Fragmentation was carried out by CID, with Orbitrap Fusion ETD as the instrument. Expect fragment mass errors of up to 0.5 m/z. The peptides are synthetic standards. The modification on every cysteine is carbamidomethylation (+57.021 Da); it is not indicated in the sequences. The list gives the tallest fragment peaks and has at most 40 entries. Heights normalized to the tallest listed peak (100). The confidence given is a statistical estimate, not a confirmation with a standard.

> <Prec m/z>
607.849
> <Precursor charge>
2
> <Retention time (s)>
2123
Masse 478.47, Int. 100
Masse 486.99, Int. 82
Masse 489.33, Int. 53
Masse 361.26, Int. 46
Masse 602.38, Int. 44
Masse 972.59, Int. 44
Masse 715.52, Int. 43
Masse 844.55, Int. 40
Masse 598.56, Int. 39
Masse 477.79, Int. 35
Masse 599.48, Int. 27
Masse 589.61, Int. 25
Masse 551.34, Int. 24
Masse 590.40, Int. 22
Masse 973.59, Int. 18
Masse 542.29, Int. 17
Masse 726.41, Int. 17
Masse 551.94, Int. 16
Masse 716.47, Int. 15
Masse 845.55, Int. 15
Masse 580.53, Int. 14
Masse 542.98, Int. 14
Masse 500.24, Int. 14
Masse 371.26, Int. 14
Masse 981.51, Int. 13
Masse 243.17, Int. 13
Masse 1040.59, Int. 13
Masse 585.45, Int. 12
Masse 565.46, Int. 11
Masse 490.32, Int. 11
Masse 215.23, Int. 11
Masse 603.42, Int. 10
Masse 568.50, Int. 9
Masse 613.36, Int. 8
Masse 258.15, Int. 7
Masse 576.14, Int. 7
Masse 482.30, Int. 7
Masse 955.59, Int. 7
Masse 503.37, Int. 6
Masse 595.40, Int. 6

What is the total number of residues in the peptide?
Its length is 9 residues.

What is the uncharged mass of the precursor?
The neutral mass is 1213.683 Da, from (m/z − 1.00728) × 2.

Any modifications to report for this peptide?
No modifications to list.

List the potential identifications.
LEQELLKWR
Assignment confidence: 99%

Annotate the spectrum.
215.23 [a2], 243.17 [b2], 361.26 [y2], 371.26 [b3], 482.30 [b4-H2O], 486.99 [y7 2+], 489.33 [y3], 490.32 [y3 iso1], 500.24 [b4], 542.29 [y8-H2O 2+], 551.34 [y8 2+], 585.45 [y4-NH3 or a5], 595.40 [b5-H2O], 598.56 [precursor-H2O 2+], 602.38 [y4], 603.42 [y4 iso1], 613.36 [b5], 715.52 [y5], 716.47 [y5 iso1], 726.41 [b6], 844.55 [y6], 845.55 [y6 iso1], 955.59 [y7-NH3], 972.59 [y7], 973.59 [y7 iso1], 1040.59 [b8]

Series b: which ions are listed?
b2, b3, b4, b5, b6 and b8.